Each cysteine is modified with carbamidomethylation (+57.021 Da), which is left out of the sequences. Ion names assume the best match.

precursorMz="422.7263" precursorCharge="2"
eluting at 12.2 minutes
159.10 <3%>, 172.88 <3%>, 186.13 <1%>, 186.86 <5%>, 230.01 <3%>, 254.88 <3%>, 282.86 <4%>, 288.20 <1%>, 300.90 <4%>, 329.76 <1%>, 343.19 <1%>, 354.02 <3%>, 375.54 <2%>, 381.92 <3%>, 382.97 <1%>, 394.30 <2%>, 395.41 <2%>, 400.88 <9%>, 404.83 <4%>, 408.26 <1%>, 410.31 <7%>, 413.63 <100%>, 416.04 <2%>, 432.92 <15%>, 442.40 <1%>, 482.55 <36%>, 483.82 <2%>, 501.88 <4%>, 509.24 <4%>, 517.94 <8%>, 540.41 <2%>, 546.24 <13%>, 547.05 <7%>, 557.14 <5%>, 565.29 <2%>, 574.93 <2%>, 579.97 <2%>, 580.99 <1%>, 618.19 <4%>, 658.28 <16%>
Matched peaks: 186.86 = b2, 413.63 = p-H2O++, 501.88 = b5, 557.14 = y5, 658.28 = y6
Peptide matches:
  DATDVPVK (prob. 95%)
Matched intensity: 45% | Bonds covered: 3 of 7 | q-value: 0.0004 | From protein: DEAD-box ATP-dependent RNA helicase CshA (cshA, A0A2T5IF61) | Location: 424-431 | Taxon: Trichococcus patagoniensis | Neutral mass: 843.438 Da | Order not fixed by the main ion series: D1-A2, D4-V5, P6-K8

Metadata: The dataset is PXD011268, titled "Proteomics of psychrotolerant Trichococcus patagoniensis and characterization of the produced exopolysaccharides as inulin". Sample: Trichococcus patagoniensis. Conditions of this sample: strain: DSM 18806T; material: cells; treatment: growth at 0 °C; extract: French press lysate, in-gel tryptic digest; fraction: gel slice b. Digested with trypsin. Fragmentation: CID; instrument: LTQ Orbitrap. MS2 resolution: low (0.5 m/z tolerance).